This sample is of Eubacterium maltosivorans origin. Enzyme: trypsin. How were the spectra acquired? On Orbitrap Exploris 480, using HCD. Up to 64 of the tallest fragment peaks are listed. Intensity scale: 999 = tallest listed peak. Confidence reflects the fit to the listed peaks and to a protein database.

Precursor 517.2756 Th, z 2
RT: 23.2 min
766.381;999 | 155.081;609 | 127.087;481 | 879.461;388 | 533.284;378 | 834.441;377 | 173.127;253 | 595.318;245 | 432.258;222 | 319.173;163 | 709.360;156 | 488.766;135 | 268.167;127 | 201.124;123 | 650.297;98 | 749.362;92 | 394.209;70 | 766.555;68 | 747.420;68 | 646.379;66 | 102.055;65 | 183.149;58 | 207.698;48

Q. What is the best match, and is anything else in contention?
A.
1. GPLGNYLSGR 0.99

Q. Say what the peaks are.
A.
| m/z | ion |
|---|---|
| 127.087 | a2 |
| 155.081 | b2 |
| 173.127 | internal LS-CO |
| 201.124 | internal LS |
| 268.167 | b3 |
| 319.173 | y3 |
| 432.258 | y4 |
| 488.766 | y9++ |
| 595.318 | y5 |
| 709.360 | y6 |
| 749.362 | y7-NH3 |
| 766.381 | y7 |
| 879.461 | y8 |

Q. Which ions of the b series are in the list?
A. b2 and b3.

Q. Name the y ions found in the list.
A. y3, y4, y5, y6, y7, y8 and y9.